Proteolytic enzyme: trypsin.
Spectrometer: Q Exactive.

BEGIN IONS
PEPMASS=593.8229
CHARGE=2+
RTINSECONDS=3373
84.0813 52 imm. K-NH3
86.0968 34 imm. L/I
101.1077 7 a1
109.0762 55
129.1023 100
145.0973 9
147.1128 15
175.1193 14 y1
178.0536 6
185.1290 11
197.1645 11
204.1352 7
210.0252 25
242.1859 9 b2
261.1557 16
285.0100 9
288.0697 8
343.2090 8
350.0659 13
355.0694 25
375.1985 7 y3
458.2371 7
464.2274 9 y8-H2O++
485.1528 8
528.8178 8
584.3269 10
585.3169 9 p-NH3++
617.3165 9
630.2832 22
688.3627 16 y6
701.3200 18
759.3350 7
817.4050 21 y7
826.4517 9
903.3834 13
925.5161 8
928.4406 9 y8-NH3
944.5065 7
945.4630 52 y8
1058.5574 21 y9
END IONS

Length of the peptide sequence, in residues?
Residues: 10.

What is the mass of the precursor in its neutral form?
With 1.00728 as the proton mass, (m/z − 1.00728) × 2 = 1185.631 Da.

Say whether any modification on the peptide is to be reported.
None.

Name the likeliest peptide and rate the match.
KIQEALEAER, high, 99%

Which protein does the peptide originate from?
Myosin heavy chain 95F (jar, Q01989), residues 927 to 936.

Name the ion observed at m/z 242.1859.
m/z 242.1859, ion b2, the first 2 residues (KI), charge 1+.

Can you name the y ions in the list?
y1, y3, y6, y7, y8 and y9.

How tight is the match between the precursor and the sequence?
Referenced to the computed m/z of 593.8250, the error is -3.5 ppm.